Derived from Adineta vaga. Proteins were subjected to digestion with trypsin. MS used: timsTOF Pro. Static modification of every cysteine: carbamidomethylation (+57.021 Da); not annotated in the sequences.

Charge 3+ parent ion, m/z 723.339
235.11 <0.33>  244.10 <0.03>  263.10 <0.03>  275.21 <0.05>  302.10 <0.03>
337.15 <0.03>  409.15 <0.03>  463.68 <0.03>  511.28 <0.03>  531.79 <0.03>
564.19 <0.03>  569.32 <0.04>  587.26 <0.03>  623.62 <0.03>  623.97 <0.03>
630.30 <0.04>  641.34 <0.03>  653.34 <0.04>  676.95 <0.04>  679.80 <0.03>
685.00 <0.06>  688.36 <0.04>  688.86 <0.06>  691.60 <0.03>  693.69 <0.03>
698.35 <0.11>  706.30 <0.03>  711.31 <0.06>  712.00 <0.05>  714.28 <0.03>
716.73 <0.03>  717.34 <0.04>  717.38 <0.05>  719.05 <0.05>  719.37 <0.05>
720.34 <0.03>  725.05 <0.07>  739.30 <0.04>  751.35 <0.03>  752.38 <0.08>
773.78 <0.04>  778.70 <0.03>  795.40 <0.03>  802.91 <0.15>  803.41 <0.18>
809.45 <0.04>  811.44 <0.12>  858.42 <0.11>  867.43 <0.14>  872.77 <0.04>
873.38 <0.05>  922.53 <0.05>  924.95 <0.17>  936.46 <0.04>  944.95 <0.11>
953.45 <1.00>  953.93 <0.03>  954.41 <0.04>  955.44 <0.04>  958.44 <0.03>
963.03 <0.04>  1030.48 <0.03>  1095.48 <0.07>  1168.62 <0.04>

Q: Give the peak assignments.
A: {"y16++": 953.45, "a2": 235.11, "y13++ iso1": 803.41, "y15++": 924.95, "y13++": 802.91, "y14++": 867.43, "y6": 811.44, "y5": 698.35, "y16-NH3++": 944.95, "y14-H2O++": 858.42, "y12++": 752.38, "y17+++": 685.00, "y11++ iso1": 688.86, "y2": 275.21, "b15-NH3++": 873.38, "p-H2O+++": 717.34, "y11++": 688.36, "y4": 569.32, "b5": 564.19, "b2": 263.10, "int. DQ": 244.10, "int. GDE": 302.10}

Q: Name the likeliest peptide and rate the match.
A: DFGDETQAHDQLLEYMKK - 0.99